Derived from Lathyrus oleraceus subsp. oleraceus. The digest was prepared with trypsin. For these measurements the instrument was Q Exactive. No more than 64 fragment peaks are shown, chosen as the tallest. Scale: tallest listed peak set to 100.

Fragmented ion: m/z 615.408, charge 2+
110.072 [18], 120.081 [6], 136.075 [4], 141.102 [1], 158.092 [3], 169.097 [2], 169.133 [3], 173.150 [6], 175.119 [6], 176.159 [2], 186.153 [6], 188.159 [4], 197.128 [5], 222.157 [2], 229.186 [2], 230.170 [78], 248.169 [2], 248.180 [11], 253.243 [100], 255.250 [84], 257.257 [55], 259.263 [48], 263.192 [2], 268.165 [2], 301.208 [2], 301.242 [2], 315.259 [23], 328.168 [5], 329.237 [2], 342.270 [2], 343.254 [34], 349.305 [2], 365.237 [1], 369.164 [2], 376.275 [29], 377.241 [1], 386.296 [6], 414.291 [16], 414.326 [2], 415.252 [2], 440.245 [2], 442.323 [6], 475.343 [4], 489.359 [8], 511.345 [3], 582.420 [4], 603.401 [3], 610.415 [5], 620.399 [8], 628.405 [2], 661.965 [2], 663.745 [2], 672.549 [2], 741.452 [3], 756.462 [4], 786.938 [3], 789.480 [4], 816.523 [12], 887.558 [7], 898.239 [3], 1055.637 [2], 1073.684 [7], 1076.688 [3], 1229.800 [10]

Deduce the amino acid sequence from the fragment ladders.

The precursor sits at m/z 615.408 with charge 2+, so the neutral mass is 1228.801 Da.

y ladder (C-terminus first), start = water + proton (19.018):
y1 376.275: +357.257 = K(+229.16)
y2 489.359: +113.084 = L/I
y3 620.399: +131.040 = M
y5 816.523: +196.124 = a gap that fits P + V (order open)
y6 887.558: +71.035 = A
MH+ - last y ion: 342.25 = L/I with the terminal +229.16

b series read N-terminus first; origin at a proton (1.007):
b1 343.254: +342.247 = L/I with the terminal +229.16
b2 414.291: +71.037 = A
b3 511.345: +97.054 = P
b4 610.415: +99.070 = V
b5 741.452: +131.037 = M
What is left from the last b ion to MH+ less water: 470.35 = a gap that fits K(+229.16) + L/I (order open)

The peptide (+229.16)-LAPVMIK(+229.16) is the match, with a theoretical mass of 1228.798 Da. The ladders do not distinguish L from I.

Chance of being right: 99%
Marked peaks: 230.170 [whole tag] | 268.165 [APV internal] | 315.259 [a1] | 328.168 [PVM internal] | 343.254 [b1] | 376.275 [y1] | 386.296 [a2] | 414.291 [b2] | 489.359 [y2] | 511.345 [b3] | 582.420 [a4] | 610.415 [b4] | 620.399 [y3] | 741.452 [b5] | 816.523 [y5] | 887.558 [y6] | 1229.800 [precursor]